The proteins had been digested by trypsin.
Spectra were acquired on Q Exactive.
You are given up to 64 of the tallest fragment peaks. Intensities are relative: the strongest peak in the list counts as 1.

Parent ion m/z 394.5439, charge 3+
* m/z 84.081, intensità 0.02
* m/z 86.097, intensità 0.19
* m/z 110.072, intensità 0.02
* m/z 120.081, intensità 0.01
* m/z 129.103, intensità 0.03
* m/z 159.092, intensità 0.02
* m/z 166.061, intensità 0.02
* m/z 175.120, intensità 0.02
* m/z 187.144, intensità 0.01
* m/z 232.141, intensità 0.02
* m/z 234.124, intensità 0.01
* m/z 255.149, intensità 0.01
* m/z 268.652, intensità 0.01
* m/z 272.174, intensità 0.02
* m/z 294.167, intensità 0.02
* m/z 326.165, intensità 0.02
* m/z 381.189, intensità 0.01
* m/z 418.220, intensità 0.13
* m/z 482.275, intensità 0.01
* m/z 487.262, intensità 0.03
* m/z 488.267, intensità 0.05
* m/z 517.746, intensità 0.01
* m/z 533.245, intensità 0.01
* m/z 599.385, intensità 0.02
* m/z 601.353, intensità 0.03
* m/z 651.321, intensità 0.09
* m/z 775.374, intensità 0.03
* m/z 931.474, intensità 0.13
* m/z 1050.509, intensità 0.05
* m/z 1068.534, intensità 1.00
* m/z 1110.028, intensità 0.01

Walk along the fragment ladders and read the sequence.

Charge 3+ and m/z 394.5439 put the neutral mass of the precursor at 1180.610 Da.

y ladder, starting at 19.018 for water plus a proton, read from the C-terminus:
y1 175.120: +156.102 = R
y2 232.141: +57.021 = G
y3 418.220: +186.079 = W
y4 533.245: +115.025 = D
y6 775.374: +242.129 = a gap that may be E + L/I, or K + N (this step gives no order)
y7 931.474: +156.100 = R
y8 1068.534: +137.060 = H
From the end of the y ladder to the whole peptide (MH+): 113.08 = L/I

From these steps alone: LHR[gap 242.129]DWGR. L = Leu or Ile.

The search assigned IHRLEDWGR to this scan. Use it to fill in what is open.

242.129 = LE (calculated 242.127)
Calculated mass 1180.610 Da; observed 1180.610 Da.

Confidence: 99%
Assigned peaks: 86.10 [immonium L/I] | 110.07 [immonium H] | 159.09 [immonium W] | 175.12 [y1] | 232.14 [y2] | 294.17 [int(HR)] | 418.22 [y3] | 533.25 [y4] | 775.37 [y6] | 931.47 [y7] | 1068.53 [y8]